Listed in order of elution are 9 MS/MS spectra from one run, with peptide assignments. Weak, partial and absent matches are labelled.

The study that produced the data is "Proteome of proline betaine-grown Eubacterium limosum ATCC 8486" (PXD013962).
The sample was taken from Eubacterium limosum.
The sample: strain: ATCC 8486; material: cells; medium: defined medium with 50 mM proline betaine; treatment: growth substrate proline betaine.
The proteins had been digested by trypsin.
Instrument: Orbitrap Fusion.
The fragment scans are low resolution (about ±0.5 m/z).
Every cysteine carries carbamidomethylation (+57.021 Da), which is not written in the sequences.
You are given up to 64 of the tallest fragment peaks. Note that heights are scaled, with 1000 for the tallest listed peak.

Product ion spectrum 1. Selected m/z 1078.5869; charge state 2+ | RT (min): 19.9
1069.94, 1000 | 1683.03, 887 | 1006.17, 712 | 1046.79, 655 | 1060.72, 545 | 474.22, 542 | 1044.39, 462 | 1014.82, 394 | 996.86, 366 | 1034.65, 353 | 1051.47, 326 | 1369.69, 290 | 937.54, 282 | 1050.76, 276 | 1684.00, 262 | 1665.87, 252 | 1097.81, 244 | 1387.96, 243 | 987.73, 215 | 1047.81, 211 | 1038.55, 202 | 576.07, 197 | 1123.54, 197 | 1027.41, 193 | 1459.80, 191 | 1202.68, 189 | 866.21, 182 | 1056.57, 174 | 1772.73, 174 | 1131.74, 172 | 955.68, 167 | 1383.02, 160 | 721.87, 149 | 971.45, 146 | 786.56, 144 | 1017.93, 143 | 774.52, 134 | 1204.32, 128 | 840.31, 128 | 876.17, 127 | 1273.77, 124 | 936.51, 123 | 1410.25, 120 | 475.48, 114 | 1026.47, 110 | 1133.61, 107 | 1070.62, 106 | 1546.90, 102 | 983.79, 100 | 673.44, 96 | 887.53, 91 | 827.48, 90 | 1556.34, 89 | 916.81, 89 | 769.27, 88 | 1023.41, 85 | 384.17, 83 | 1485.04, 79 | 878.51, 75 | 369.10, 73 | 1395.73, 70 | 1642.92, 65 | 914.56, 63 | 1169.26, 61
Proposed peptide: KAAILNSANAAAANTTAKPETK, probability 0.90
Matched peaks: [(474.22, "y(4)"), (673.44, "y(6) +AK"), (774.52, "y(7) +T"), (1060.72, "y(10) +ANT"), (1131.74, "y(11) +A"), (1202.68, "y(12) +A"), (1273.77, "y(13) +A"), (1387.96, "y(14) +N"), (1014.82, "y(21)(2+)"), (384.17, "b(4)"), (1383.02, "b(15)"), (1683.03, "b(18) +TAK"), (1642.92, "y(17)-17"), (936.51, "b(10)-18"), (937.54, "b(10)-17"), (1665.87, "b(18)-17"), (1069.94, "prec-18(2+)"), (1684.00, "b(18) iso1")]

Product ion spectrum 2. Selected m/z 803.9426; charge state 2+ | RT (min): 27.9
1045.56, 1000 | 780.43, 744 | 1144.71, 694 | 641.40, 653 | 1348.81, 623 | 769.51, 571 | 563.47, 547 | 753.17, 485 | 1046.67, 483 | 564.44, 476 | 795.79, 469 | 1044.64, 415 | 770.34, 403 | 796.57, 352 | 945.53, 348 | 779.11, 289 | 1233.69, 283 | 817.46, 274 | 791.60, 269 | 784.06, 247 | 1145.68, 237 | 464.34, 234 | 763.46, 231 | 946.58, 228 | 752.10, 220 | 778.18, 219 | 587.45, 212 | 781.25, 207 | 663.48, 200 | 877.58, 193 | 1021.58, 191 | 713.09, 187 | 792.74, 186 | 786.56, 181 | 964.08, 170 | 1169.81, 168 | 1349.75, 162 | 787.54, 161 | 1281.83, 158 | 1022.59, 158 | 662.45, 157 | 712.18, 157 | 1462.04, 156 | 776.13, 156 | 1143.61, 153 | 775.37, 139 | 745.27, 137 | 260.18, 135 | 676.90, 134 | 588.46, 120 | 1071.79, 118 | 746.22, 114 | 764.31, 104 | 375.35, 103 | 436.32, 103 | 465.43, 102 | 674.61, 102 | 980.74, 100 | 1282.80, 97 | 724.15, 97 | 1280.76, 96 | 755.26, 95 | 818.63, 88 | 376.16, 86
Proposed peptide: ALAAHVVENDLVDLK, probability 0.99
Matched peaks: [(260.18, "y(2) +LK"), (375.35, "y(3) +D"), (587.45, "y(5) +LV"), (945.53, "y(8) +END"), (1044.64, "y(9) +V"), (1143.61, "y(10) +V"), (1280.76, "y(11) +H"), (712.18, "y(13)(2+) +AA"), (464.34, "b(5)"), (563.47, "b(6) +V"), (662.45, "b(7) +V"), (791.60, "b(8) +E"), (674.61, "b(13)(2+)"), (436.32, "a(5)"), (877.58, "a(9)"), (946.58, "y(8) iso1")]

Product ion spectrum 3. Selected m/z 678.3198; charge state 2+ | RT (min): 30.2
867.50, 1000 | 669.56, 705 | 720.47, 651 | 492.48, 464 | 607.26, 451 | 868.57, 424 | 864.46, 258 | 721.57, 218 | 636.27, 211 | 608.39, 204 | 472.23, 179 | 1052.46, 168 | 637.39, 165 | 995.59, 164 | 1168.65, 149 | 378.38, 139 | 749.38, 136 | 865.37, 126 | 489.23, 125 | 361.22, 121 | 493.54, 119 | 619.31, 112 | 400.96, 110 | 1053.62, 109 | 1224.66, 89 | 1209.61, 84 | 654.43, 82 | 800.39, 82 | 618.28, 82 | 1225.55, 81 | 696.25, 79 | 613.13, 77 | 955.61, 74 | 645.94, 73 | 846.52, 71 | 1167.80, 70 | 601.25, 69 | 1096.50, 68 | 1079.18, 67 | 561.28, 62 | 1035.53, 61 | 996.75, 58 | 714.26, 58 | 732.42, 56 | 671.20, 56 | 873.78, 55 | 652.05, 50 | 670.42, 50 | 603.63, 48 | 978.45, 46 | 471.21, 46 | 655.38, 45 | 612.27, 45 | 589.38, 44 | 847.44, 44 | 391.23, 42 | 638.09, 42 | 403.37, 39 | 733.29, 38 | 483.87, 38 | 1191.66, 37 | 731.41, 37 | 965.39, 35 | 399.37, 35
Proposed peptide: MGDGQFIDTMIK, probability 0.99
Matched peaks: [(391.23, "y(3) +MIK"), (492.48, "y(4) +T"), (607.26, "y(5) +D"), (720.47, "y(6) +I"), (867.50, "y(7) +F"), (995.59, "y(8) +Q"), (1052.46, "y(9) +G"), (1224.66, "y(11) +GD"), (361.22, "b(4)"), (489.23, "b(5) +Q"), (636.27, "b(6) +F"), (749.38, "b(7) +I"), (864.46, "b(8) +D"), (965.39, "b(9) +T"), (1096.50, "b(10) +M"), (1209.61, "b(11) +I"), (589.38, "y(5)-18"), (1035.53, "y(9)-17"), (471.21, "b(5)-18"), (472.23, "b(5)-17"), (618.28, "b(6)-18"), (619.31, "b(6)-17"), (731.41, "b(7)-18"), (732.42, "b(7)-17"), (846.52, "b(8)-18"), (1191.66, "b(11)-18"), (669.56, "prec-18(2+)"), (493.54, "y(4) iso1"), (608.39, "y(5) iso1"), (721.57, "y(6) iso1"), (865.37, "b(8) iso1"), (868.57, "y(7) iso1"), (996.75, "y(8) iso1"), (1053.62, "y(9) iso1"), (1225.55, "y(11) iso1")]

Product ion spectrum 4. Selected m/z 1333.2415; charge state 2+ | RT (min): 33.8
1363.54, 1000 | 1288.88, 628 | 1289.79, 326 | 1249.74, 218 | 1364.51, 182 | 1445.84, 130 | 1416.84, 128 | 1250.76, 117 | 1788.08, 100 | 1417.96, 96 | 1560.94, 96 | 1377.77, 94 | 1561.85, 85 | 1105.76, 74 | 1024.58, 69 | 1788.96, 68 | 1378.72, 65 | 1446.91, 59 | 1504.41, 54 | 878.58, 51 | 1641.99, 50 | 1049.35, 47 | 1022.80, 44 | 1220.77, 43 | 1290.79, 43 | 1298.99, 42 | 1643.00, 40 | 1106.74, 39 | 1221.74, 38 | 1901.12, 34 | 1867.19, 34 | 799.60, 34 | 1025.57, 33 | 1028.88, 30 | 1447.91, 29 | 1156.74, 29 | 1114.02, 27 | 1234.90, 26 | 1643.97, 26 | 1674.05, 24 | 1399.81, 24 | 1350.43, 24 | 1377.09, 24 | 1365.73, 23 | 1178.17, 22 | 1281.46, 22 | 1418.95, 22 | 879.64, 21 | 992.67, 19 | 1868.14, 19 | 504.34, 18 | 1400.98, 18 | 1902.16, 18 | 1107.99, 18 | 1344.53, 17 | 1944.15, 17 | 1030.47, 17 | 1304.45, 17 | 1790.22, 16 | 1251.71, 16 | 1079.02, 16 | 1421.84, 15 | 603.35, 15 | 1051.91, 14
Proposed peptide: VVIQEPVINIDPVPQPQPVVVEEK, probability 0.99
Matched peaks: [(504.34, "y(4)"), (603.35, "y(5) +V"), (799.60, "y(7) +PV"), (1024.58, "y(9) +PQ"), (1249.74, "y(11) +PQ"), (1445.84, "y(13) +PV"), (1560.94, "y(14) +D"), (1674.05, "y(15) +I"), (1788.08, "y(16) +N"), (1901.12, "y(17) +I"), (1049.35, "y(19)(2+) +PV"), (878.58, "b(8)"), (992.67, "b(9) +N"), (1105.76, "b(10) +I"), (1220.77, "b(11) +D"), (1416.84, "b(13) +PV"), (1641.99, "b(15) +PQ"), (1867.19, "b(17) +PQ"), (1399.81, "b(13)-17"), (879.64, "b(8) iso1"), (1025.57, "y(9) iso1"), (1106.74, "b(10) iso1"), (1221.74, "b(11) iso1"), (1250.76, "y(11) iso1"), (1400.98, "b(13)-17 iso1"), (1417.96, "b(13) iso1"), (1446.91, "y(13) iso1"), (1561.85, "y(14) iso1"), (1643.00, "b(15) iso1"), (1788.96, "y(16) iso1"), (1868.14, "b(17) iso1"), (1902.16, "y(17) iso1")]

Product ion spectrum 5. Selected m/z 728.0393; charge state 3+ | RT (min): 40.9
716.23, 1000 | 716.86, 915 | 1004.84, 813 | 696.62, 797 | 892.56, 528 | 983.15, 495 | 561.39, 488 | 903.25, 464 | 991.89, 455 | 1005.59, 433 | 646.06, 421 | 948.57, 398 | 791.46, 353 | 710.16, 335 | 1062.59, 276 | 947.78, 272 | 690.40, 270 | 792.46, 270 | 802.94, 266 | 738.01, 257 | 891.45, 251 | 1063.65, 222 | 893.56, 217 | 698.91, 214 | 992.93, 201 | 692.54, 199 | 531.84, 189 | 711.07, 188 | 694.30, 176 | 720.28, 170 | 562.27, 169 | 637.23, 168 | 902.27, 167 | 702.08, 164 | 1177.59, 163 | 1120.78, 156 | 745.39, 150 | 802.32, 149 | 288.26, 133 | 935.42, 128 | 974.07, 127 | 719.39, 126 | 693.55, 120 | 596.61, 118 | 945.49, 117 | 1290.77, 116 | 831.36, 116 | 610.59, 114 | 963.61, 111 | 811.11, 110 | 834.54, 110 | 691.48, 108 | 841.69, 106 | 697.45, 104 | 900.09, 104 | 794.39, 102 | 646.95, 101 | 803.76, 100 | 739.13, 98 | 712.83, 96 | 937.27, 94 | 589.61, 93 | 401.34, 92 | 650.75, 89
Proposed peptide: SLLDSTQFAVDLTTECILR, probability 0.99
Matched peaks: [(288.26, "y(2) +LR"), (401.34, "y(3) +I"), (561.39, "y(4) +C"), (690.40, "y(5) +E"), (791.46, "y(6) +T"), (1005.59, "y(8) +LT"), (610.59, "y(10)(2+) +VD"), (719.39, "y(12)(2+) +FA"), (991.89, "y(17)(2+)"), (745.39, "b(7)"), (963.61, "b(9) +FA"), (1062.59, "b(10) +V"), (531.84, "b(10)(2+)"), (1177.59, "b(11) +D"), (589.61, "b(11)(2+)"), (696.62, "b(13)(2+) +LT"), (891.45, "b(16)(2+) +TEC"), (1004.84, "b(18)(2+) +IL"), (945.49, "b(9)-18"), (738.01, "b(14)-18(2+)"), (646.06, "y(11)(2+) or b(12)(2+)"), (892.56, "y(7) or b(8)"), (1290.77, "y(11) or b(12)"), (562.27, "y(4) iso1"), (691.48, "y(5) iso1"), (1063.65, "b(10) iso1")]

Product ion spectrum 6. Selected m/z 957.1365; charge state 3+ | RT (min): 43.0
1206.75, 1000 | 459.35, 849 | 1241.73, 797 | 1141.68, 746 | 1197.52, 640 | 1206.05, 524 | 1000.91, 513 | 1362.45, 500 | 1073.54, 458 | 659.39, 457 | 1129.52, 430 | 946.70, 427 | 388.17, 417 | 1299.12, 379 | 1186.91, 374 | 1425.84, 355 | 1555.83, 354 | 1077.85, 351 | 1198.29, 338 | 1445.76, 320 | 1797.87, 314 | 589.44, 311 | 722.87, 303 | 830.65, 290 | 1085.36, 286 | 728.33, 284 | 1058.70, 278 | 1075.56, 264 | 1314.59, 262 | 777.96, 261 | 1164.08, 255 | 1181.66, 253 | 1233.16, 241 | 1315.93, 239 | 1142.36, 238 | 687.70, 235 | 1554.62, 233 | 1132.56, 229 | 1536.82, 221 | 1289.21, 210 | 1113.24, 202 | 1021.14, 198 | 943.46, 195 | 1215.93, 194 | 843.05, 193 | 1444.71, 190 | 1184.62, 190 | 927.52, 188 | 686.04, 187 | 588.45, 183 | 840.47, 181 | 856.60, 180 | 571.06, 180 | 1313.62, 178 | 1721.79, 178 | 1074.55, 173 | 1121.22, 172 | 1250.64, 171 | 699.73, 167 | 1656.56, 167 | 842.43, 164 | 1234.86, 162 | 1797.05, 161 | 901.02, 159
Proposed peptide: IQEIQDEVNQDIEELNEELEALQK, probability 0.99
Matched peaks: [(388.17, "y(3) +LQK"), (459.35, "y(4) +A"), (588.45, "y(5) +E"), (830.65, "y(7) +EL"), (1073.54, "y(9) +NE"), (1186.91, "y(10) +L"), (1315.93, "y(11) +E"), (1444.71, "y(12) +E"), (722.87, "y(12)(2+)"), (901.02, "y(15)(2+) +QDI"), (1129.52, "y(19)(2+)"), (1314.59, "y(22)(2+) +EIQ"), (856.60, "b(7)"), (1197.52, "b(10) +VNQ"), (1425.84, "b(12) +DI"), (1554.62, "b(13) +E"), (777.96, "b(13)(2+)"), (842.43, "b(14)(2+) +E"), (1797.05, "b(15) +L"), (1085.36, "b(18)(2+) +NEE"), (1141.68, "b(19)(2+) +L"), (1206.05, "b(20)(2+) +E"), (1241.73, "b(21)(2+) +A"), (1362.45, "b(23)(2+) +LQ"), (1184.62, "y(20)-18(2+)"), (1536.82, "b(13)-18"), (1132.56, "b(19)-18(2+)"), (1289.21, "b(22)-18(2+)"), (927.52, "a(8)"), (1074.55, "y(9) iso1")]

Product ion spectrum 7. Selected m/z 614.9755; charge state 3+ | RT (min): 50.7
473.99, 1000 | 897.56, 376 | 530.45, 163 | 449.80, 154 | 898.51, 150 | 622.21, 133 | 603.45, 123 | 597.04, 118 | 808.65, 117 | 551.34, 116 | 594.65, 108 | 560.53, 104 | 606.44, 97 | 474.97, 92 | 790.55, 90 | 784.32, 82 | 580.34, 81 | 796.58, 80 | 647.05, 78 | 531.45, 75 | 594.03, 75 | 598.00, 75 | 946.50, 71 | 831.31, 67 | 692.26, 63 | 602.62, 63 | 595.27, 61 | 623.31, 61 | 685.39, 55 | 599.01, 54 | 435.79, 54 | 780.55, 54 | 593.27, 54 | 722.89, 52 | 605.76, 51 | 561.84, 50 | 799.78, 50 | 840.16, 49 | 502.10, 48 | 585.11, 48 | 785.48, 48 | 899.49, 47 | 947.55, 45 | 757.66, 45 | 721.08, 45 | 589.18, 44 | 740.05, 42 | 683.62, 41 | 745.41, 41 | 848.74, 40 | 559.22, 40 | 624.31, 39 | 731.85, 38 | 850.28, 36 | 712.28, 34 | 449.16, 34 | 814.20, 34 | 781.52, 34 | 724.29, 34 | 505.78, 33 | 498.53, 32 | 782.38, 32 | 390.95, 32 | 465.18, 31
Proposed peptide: TKEDFYLPQVAMCLK, probability 0.99
Matched peaks: [(551.34, "y(4)"), (622.21, "y(5) +A"), (946.50, "y(8) +PQV"), (473.99, "y(8)(2+)"), (530.45, "y(9)(2+) +L"), (784.32, "b(6)"), (897.56, "b(7) +L"), (623.31, "y(5) iso1"), (785.48, "b(6) iso1"), (898.51, "b(7) iso1"), (947.55, "y(8) iso1")]

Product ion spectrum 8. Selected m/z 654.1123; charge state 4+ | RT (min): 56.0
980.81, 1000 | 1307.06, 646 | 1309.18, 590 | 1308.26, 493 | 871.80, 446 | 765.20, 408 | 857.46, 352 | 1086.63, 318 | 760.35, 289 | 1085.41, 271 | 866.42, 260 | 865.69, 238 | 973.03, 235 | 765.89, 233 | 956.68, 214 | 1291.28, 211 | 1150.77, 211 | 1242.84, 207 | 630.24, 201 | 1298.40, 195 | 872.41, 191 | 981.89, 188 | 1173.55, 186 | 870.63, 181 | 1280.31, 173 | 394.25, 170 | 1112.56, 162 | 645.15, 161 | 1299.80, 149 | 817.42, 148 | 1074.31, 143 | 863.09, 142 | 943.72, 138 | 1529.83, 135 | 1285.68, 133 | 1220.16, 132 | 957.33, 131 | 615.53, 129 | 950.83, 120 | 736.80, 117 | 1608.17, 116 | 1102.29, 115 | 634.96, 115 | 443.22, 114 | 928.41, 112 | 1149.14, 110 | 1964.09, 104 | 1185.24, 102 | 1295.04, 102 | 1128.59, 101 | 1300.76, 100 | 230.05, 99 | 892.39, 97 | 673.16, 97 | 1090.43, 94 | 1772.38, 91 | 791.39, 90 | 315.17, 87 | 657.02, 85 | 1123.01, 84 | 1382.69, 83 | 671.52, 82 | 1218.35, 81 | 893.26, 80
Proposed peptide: no reliable match

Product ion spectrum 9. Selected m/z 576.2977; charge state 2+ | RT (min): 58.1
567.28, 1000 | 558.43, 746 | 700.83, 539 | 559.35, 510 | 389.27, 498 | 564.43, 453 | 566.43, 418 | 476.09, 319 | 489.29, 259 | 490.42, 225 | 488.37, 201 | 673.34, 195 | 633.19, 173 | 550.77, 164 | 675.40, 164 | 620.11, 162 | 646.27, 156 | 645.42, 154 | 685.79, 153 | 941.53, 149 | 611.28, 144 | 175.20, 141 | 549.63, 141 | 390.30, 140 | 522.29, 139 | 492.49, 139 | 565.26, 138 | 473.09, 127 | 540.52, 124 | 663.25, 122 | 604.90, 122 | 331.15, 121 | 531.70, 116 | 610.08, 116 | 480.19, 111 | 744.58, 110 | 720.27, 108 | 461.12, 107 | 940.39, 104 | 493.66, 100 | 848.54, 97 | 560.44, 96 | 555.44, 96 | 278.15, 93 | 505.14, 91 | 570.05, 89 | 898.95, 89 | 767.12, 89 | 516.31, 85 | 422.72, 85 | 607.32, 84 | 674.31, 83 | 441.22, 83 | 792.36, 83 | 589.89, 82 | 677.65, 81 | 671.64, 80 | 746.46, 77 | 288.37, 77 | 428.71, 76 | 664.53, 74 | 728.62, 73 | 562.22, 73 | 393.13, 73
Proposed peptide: none found